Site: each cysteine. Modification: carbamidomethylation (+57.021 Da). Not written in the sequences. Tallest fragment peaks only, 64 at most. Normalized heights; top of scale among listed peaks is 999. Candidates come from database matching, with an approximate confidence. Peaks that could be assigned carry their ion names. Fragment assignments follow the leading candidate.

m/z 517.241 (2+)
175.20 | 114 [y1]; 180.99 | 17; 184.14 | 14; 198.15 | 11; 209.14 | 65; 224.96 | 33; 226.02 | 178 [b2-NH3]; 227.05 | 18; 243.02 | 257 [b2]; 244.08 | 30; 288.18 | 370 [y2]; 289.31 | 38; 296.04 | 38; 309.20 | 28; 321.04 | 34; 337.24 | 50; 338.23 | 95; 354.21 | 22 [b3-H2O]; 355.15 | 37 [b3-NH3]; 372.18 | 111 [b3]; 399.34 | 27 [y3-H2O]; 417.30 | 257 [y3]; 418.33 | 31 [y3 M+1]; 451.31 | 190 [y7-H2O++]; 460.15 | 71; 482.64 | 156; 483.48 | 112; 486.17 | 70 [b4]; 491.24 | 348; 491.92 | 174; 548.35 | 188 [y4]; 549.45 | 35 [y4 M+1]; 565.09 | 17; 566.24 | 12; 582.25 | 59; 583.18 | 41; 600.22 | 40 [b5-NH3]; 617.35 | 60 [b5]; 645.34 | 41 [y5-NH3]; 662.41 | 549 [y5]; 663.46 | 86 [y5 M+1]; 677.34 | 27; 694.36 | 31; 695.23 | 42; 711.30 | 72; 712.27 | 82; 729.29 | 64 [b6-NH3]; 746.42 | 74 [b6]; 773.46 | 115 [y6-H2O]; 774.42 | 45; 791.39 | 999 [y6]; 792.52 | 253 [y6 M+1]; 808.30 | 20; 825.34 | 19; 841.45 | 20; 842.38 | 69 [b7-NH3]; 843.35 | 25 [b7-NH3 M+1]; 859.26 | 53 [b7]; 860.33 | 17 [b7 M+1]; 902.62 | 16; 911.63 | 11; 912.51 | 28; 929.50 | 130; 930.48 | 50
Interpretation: NQENMEIR
Match confidence: firm, 99%
Modified residues: none
Elemental formula: C40H68N14O16S
Calculated monoisotopic mass: 1032.4658 Da
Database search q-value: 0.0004
Species: Bacillus subtilis
Measured neutral mass: 1032.467 Da

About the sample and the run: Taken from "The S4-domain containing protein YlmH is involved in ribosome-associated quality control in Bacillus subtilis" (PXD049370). The sample under study is from Bacillus subtilis subsp. subtilis str. 168. Proteins were subjected to digestion with trypsin. The mass spectrometer used for acquisition was Q Exactive Plus. Fragment masses are of low resolution, good to about 0.5 m/z.